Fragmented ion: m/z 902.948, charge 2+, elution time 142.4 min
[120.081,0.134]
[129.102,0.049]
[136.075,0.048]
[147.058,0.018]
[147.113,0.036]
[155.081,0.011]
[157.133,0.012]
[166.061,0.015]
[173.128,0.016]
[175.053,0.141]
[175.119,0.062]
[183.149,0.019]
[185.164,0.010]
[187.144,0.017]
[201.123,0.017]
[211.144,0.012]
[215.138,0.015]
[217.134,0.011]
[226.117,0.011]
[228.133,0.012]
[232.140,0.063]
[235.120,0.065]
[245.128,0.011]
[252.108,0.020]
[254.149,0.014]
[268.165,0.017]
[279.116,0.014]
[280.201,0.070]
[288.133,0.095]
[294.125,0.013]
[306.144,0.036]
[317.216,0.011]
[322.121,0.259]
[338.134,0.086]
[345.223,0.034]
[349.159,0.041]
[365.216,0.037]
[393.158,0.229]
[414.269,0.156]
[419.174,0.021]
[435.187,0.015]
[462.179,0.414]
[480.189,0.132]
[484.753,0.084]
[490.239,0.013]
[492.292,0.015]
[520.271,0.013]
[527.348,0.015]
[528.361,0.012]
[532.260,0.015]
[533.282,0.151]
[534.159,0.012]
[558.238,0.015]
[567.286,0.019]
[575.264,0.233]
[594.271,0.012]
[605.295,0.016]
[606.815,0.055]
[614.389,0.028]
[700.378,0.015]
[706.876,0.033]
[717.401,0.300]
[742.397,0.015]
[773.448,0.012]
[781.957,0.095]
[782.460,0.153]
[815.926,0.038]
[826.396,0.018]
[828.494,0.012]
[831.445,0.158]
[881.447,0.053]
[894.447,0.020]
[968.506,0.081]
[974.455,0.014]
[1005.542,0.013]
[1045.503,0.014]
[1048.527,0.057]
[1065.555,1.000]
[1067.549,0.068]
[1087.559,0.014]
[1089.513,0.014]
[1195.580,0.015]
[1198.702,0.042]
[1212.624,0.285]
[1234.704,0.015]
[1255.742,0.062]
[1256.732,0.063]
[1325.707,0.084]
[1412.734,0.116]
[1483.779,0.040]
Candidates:
- (carb)-MFASLFPHNPQFIGR 99%
Theoretical neutral mass: 1803.8879 Da | Intensity explained: 75% | Bond coverage: 13 of 14 | Species: Homo sapiens | Measured neutral mass: 1803.881 Da
Interpreted peaks:
m/z 175.119: y1
m/z 232.140: y2
m/z 345.223: y3
m/z 492.292: y4
m/z 717.401: y6
m/z 831.445: y7
m/z 968.506: y8
m/z 484.753: y8(2+)
m/z 1065.555: y9
m/z 533.282: y9(2+)
m/z 1212.624: y10
m/z 606.815: y10(2+)
m/z 1325.707: y11
m/z 1412.734: y12
m/z 706.876: y12(2+)
m/z 1483.779: y13
m/z 742.397: y13(2+)
m/z 815.926: y14(2+)
m/z 175.053: b1
m/z 322.121: b2
m/z 393.158: b3
m/z 480.189: b4
m/z 974.455: b8
m/z 700.378: y6-NH3
m/z 1048.527: y9-NH3
m/z 462.179: b4-H2O
m/z 575.264: b5-H2O
m/z 147.058: a1
m/z 294.125: a2
m/z 173.128: internal SL-CO
m/z 201.123: internal SL
m/z 217.134: internal FP-CO
m/z 226.117: internal PQ
m/z 235.120: internal PH
m/z 245.128: internal FP
m/z 252.108: internal HN
m/z 288.133: internal FAS-H2O
m/z 306.144: internal FAS
m/z 349.159: internal PHN
m/z 120.081: Imm-F

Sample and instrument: Sample: Homo sapiens. Sample conditions: run type: fraction series; strain: HEK293; material: cells; dose: 1 mg peptide; fraction: 06. Protease: trypsin. Method used for fragmentation: HCD.